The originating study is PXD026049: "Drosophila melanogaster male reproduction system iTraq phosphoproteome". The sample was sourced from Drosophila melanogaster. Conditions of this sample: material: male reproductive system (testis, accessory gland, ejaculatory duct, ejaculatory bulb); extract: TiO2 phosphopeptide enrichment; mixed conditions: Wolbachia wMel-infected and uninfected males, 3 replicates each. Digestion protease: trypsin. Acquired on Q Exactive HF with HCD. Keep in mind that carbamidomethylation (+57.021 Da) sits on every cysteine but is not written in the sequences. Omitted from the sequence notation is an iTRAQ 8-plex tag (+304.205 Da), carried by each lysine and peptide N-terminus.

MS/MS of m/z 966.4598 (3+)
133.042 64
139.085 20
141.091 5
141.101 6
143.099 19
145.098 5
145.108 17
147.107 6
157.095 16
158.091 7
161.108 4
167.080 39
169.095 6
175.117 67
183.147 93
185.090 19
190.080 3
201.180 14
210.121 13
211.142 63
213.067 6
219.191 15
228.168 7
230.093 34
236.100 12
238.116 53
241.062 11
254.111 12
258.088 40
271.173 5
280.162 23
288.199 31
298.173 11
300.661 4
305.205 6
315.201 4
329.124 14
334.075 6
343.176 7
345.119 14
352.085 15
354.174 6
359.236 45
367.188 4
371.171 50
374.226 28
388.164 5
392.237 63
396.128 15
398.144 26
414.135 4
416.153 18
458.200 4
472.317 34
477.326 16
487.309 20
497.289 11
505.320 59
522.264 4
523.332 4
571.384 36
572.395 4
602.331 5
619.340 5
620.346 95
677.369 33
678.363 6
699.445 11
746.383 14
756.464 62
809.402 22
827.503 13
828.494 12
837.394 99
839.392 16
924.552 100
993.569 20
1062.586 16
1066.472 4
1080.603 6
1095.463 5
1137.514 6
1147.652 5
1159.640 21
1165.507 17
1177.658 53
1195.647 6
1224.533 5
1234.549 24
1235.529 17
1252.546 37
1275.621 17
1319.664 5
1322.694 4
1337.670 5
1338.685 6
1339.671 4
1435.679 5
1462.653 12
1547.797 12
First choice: SIN[Deamidated]GCPCASPICPS[Phospho]SPAGQVLALR - 90%
Molecular formula: C111[13C]7H198N34[15N]O41PS3; Matched intensity: 77%; Bond coverage: 18 of 23; Measured neutral mass: 2896.358 Da; Order not fixed by the main ion series: P6-A8, P10-I11, P13-S15
Labelled peaks: 924.552 (y9); 837.394 (b5); 620.346 (b3); 183.147 (PI-CO internal); 175.117 (y1); 133.042 (imm(C(cam))); 392.237 (b1); 211.142 (PI internal); 756.464 (y7); 505.320 (b2); 1177.658 (y12-H3PO4); 371.171 (PIC internal); 359.236 (y3); 258.088 (CP internal); 167.080 (SP-H2O internal); 1252.546 (b9); 571.384 (y5); 230.093 (CP-CO internal); 472.317 (y4); 677.369 (b4); 288.199 (y2); 1234.549 (b9-H2O); 280.162 (SPI-H2O internal); 809.402 (a5); 487.309 (b2-H2O); 993.569 (y10-H2O); 185.090 (SP internal); 416.153 (PCAS internal); 1275.621 (y12); 1165.507 (b8); 1235.529 (b9-NH3); 477.326 (a2); 157.095 (SP-CO internal); 352.085 (PS[Phospho]S internal); 329.124 (PCA internal); 827.503 (y8); 1462.653 (b11); 1547.797 (y15-H3PO4); 298.173 (SPI internal); 699.445 (y6); 497.289 (y10-H2O^2); 158.091 (y1-NH3); 141.101 (PA-CO internal); 354.174 (PAGQ internal); 169.095 (PA internal); 1137.514 (a8); 334.075 (PS[Phospho]S-H2O internal); 1080.603 (y11-H3PO4); 271.173 (y2-NH3); 1337.670 (y13-H3PO4); 1435.679 (y13); 602.331 (b3-H2O); 458.200 (SPIC internal)